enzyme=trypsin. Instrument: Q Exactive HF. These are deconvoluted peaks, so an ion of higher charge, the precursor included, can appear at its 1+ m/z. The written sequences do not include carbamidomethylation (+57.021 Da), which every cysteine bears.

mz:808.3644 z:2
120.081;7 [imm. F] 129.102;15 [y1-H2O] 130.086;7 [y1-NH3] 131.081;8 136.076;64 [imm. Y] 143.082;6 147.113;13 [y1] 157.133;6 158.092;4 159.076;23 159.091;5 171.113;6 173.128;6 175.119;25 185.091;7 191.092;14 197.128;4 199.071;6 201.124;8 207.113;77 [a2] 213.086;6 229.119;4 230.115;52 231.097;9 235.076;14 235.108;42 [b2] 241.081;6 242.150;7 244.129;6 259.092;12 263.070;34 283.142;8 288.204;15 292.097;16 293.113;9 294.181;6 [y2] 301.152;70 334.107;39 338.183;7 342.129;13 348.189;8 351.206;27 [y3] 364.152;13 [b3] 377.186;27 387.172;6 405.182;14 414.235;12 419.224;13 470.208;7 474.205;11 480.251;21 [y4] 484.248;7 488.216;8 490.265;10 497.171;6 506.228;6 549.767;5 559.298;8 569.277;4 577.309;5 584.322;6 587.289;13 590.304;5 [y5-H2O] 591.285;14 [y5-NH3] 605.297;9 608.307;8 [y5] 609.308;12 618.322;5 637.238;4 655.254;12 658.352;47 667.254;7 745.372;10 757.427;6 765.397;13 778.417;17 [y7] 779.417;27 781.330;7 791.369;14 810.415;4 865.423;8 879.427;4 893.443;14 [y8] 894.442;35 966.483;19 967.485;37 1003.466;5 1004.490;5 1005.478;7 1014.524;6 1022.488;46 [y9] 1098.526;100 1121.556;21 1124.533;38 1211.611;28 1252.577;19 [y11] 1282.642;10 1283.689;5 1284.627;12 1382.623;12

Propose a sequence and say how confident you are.
AYEETEDGIQEGFK (confidence 0.90)

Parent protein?
Uncharacterized protein (SRIMR7_32850, A0ABY3ZAZ6), residues 80 to 93.